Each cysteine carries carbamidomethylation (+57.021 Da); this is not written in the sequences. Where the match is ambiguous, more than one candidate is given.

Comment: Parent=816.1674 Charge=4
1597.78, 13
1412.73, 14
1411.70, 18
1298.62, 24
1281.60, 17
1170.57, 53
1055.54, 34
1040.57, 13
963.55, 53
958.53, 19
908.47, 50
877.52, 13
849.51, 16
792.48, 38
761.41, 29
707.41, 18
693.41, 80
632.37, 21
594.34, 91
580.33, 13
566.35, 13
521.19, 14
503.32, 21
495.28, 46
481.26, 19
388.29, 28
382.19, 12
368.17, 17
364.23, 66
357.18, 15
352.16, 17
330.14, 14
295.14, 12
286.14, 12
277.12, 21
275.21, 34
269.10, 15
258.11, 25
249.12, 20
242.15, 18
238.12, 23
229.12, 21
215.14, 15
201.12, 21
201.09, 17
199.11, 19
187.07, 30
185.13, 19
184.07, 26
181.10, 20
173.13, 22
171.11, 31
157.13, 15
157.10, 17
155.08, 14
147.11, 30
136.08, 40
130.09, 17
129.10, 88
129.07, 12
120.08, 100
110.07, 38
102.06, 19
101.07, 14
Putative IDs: {"LLHMVVVGGGPTGVEFAGELQDFFEEDIKK": 0.99}
Modifications: none
Molecular formula: C149H229N35O45S
Calculated mass: 3260.6428 Da
Mass error: -0.7 ppm
Explained intensity: 80%
Bonds covered: 19 of 29
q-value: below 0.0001
Species: Neurospora crassa
Order taken from the database: L1-H3, P11-A17, G18-E19
Fragment ions:
ion	m/z
imm(Q)	101.07
imm(E)	102.06
imm(H)	110.07
imm(F)	120.08
internal AG	129.07
y1-H2O	129.10
y1-NH3	130.09
y1	147.11
internal GP	155.08
internal VG	157.10
internal PT-CO	171.11
internal PT-H2O	181.10
internal GE	187.07
internal PT	199.11
internal VE-CO	201.12
internal VE	229.12
internal LQ	242.15
internal EF-CO	249.12
internal AGE	258.11
y2	275.21
internal EF	277.12
internal GVE	286.14
internal FF	295.14
internal LQD	357.18
b3	364.23
internal HMV	368.17
internal LHM	382.19
y3	388.29
internal LHMV	481.26
b4	495.28
y4	503.32
b5	594.34
y5	632.37
b6	693.41
y6	761.41
b7	792.48
b8	849.51
y7	908.47
b10	963.55
y8	1055.54
y9	1170.57
y10-NH3	1281.60
y10	1298.62
y11	1411.70
y13	1597.78

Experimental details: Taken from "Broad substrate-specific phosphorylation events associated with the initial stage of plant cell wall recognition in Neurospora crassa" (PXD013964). Biological source: Neurospora crassa. The sample: strain: FGSC 2489; genotype: wild type; medium: Vogel's salts, pre-grown on 2% sucrose; treatment: D-galacturonic acid + L-rhamnose; dose: 1 mM each; time: 2 minute. Protein cleavage by trypsin. Spectra were acquired on Q Exactive.